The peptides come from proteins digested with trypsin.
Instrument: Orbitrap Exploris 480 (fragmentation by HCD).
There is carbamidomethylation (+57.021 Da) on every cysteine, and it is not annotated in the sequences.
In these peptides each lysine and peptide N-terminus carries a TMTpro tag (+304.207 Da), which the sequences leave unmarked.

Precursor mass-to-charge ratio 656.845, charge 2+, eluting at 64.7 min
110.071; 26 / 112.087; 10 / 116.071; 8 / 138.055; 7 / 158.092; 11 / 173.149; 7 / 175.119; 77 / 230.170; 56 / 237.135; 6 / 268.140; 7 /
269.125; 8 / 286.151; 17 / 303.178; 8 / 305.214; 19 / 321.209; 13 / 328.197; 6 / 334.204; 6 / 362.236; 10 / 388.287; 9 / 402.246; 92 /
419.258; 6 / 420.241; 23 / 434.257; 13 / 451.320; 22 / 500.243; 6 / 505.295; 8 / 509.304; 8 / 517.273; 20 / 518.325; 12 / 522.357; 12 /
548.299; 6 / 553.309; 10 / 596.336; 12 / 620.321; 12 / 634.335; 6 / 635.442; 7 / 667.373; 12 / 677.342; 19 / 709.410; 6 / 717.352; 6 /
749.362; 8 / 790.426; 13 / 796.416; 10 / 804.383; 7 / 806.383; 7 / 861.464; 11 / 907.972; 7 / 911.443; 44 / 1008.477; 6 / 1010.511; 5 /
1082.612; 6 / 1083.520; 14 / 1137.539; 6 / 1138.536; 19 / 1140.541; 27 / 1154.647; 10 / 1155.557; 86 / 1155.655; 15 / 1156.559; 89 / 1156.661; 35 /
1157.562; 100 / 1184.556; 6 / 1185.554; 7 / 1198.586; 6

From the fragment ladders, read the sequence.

The precursor, m/z 656.845 with charge state 2+, has neutral mass 1311.675 Da.

y ladder from the C-terminus, baseline water + proton = 19.018:
y1 175.119: +156.101 = R
y2 303.178: +128.059 = Q
y3 402.246: +99.068 = V
y4 517.273: +115.027 = D
y6 717.352: +200.079 = a mass that would fit A + E
y7 804.383: +87.031 = S
Subtract the last y ion from the whole peptide (MH+): 508.30 = a mass that would fit F + G, after taking off the terminal +304.21

b series, read from the N-terminus, starting from a proton (1.007):
b1 362.236: +361.229 = G with the terminal +304.21
b2 509.304: +147.068 = F
b3 596.336: +87.032 = S
b4 667.373: +71.037 = A
b5 796.416: +129.043 = E
b6 911.443: +115.027 = D
b7 1010.511: +99.068 = V
Difference between MH+ less water and the last b ion: 284.16 = a mass that would fit Q + R

Sequence matched: GFSAEDVQR (theoretical mass 1311.674 Da).

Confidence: near certain
Annotated peaks:
y(3)	402.246
y(1)	175.119
b(6)	911.443
y(4)	517.273
cleaved tag	305.214
y(2)-NH3	286.151
b(4)	667.373
b(3)	596.336
y(1)-NH3	158.092
immonium R-NH3	112.087
b(5)	796.416
b(1)	362.236
b(2)	509.304
y(2)	303.178
y(7)	804.383
y(6)	717.352
y(4)-NH3	500.243
b(7)	1010.511